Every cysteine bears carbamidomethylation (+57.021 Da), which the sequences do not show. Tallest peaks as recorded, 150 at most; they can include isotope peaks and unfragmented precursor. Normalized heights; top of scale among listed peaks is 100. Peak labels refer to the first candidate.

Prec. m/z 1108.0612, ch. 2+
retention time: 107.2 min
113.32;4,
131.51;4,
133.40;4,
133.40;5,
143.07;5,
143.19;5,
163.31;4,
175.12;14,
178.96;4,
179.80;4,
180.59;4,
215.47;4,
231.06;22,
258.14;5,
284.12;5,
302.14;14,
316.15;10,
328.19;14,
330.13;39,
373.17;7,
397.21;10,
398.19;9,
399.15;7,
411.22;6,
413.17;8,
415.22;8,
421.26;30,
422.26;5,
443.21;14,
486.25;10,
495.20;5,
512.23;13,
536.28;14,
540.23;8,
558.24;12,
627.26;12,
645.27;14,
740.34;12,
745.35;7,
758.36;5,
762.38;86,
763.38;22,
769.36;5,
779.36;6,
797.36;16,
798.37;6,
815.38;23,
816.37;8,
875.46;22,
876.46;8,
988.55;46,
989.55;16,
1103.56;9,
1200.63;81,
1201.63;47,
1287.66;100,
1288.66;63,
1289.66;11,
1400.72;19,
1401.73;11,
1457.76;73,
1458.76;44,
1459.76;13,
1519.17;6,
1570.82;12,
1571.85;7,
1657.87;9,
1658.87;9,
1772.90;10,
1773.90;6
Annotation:
- 175.12: y1
- 421.26: y3
- 536.28: y4
- 762.38: y6
- 875.46: y7
- 988.55: y8
- 1103.56: y9
- 1200.63: y10
- 1287.66: y11
- 1457.76: y13
- 1657.87: y15
- 1772.90: y16
- 231.06: b2
- 330.13: b3
- 443.21: b4
- 558.24: b5
- 645.27: b6
- 758.36: b7
- 815.38: b8
- 745.35: y6-NH3
- 540.23: b5-H2O
- 627.26: b6-H2O
- 740.34: b7-H2O
- 797.36: b8-H2O
- 302.14: a3
- 415.22: a4
- 258.14: internal-SLG
- 316.15: internal-LDS
- 328.19: internal-DVL
- 373.17: internal-DSLG
- 422.26: y3 M+1
- 763.38: y6 M+1
- 798.37: b8-H2O M+1
- 876.46: y7 M+1
- 989.55: y8 M+1
- 1201.63: y10 M+1
- 1288.66: y11 M+1
- 1458.76: y13 M+1
- 1459.76: y13 M+2
- 1658.87: y15 M+1
- 1773.90: y16 M+1
First choice: N[Deamidated]DVLDSLGISPDLLPEDFVR
Probability: 99%
Close rivals: none close
Molecular formula: C98H155N23O35
Error: +1.0 ppm
Explained intensity: 83%

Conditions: This sample is of Homo sapiens origin. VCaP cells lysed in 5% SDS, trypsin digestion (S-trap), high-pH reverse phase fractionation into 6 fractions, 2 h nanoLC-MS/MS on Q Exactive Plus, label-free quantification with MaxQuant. Sample conditions: strain: VCaP; material: prostate cancer cell line. The proteins were cleaved with trypsin. Acquisition: HCD on Q Exactive Plus.